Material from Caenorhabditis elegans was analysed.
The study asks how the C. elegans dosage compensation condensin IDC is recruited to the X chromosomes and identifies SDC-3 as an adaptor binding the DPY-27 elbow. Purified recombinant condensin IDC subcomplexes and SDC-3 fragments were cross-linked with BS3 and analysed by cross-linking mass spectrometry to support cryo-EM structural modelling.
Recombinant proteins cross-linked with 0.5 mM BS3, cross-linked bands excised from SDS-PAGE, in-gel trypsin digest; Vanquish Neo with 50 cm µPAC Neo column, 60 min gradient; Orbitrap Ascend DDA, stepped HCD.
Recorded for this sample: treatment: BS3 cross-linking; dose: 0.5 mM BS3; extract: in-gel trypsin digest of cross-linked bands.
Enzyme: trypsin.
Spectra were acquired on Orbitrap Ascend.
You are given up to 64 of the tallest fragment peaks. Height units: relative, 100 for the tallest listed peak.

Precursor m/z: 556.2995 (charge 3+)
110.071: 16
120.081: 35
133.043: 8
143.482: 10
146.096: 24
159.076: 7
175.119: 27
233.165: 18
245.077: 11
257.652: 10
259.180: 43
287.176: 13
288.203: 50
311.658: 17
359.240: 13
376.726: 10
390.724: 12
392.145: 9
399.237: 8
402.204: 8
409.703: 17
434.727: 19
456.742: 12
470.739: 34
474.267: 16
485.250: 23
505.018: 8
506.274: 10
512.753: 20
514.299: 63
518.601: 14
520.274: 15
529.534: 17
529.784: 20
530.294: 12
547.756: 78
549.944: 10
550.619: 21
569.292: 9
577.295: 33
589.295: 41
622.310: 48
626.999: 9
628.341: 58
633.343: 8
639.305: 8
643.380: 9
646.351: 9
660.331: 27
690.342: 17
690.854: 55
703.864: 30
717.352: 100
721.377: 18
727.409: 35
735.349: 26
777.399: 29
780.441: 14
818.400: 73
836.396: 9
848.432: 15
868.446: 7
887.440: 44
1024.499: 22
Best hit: [Delta:H(2)C(2)]-LFDKIHC[Carbamidomethyl]VNPEIR
Confidence: low
Close rivals: none
Observed mass: 1665.877 Da
Peak assignments: 514.299 y4, 628.341 y5, 690.854 y11²⁺, 288.203 y2, 887.440 y7, 259.180 a2, 727.409 y6, 120.081 imm F, 470.739 b7²⁺, 577.295 b9²⁺, 175.119 y1, 1024.499 y8, 550.619 parent-NH3³⁺, 512.753 y8²⁺, 690.342 b11²⁺, 110.071 imm H, 520.274 b8²⁺, 780.441 b6, 287.176 b2, 390.724 b6²⁺, 530.294 b4, 257.652 y4²⁺, 569.292 y9²⁺, 643.380 b5, 133.043 imm C(cam), 402.204 b3, 399.237 y3-H2O, 633.343 y10²⁺